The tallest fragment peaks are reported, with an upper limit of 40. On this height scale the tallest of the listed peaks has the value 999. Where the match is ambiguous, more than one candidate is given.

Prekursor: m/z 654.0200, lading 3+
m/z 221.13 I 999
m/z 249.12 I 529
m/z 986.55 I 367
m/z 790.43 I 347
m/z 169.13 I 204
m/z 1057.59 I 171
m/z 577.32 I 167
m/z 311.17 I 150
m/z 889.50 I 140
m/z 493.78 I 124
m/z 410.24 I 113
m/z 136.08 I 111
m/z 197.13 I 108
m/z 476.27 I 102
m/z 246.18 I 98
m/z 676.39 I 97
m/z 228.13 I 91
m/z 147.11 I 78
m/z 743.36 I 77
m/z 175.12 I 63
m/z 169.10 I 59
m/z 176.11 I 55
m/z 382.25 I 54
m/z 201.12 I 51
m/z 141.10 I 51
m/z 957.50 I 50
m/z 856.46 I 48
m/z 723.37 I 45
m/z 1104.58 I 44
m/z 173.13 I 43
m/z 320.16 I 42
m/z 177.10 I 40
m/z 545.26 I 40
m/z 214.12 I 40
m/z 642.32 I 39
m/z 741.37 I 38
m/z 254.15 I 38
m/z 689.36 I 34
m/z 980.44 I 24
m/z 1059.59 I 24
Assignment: (carb)-KPGMVVTFAPVNVTTEVK
Match probability: 0.90
Precursor mass error: -6.0 ppm; Explained intensity: 40%; Bond coverage: 9 of 17; Residues whose order the peaks leave open: K1-F8, T15-E16
Identified fragments:
y1	147.11
y2	246.18
y4	476.27
y5	577.32
y6	676.39
y7	790.43
y8	889.50
y9	986.55
y9++	493.78
y10	1057.59
int. PVN	311.17
int. TFA	320.16
int. PVNV	410.24

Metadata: The sample was obtained from Homo sapiens. The sample: material: lymph node metastasis tissue; clinical group: metastatic melanoma; extract: tryptic peptides, SCX fractionated; method: nano-LC C18, Q Exactive top10 DDA; fraction: SCX fraction 60 mM KCl. Ions fragmented via HCD.